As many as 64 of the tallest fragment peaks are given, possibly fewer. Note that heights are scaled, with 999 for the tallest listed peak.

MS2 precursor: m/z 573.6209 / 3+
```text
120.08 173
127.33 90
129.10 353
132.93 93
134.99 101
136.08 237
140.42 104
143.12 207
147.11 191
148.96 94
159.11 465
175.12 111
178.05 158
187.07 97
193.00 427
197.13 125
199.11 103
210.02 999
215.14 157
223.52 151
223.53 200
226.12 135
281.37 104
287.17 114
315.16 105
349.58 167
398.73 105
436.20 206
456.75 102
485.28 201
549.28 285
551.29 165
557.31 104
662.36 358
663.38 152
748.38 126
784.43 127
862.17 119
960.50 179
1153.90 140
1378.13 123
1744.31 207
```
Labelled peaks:
- y1, 175.12
- b4, 315.16
- y3, 436.20
- y4-CH4SO, 485.28
- y4, 549.28
- y5, 662.36
- y7-CH4SO, 784.43
Interpretation: SGGIQGGISNGEIINM(ox)R
Chance of being right: 0.90
Competing matches: none
Modified residues: oxidation on M16
Chemical formula: C69H119N23O26S
Monoisotopic mass: 1717.8417 Da
Explained intensity: 18%
Bonds covered: 5 of 16
Order not shown by the fragments: S1-I4, Q5-E12, N15-M16

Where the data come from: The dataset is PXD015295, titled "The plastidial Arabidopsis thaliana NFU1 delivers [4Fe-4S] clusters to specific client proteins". Sampled organism(s): Arabidopsis thaliana. Recorded for this sample: material: seedlings; time: 14 days; extract: anti-GFP co-immunoprecipitate. The digestion used trypsin. Run on Q Exactive. The peak lists were processed by MaxQuant, which moves fragments of known charge to their 1+ m/z.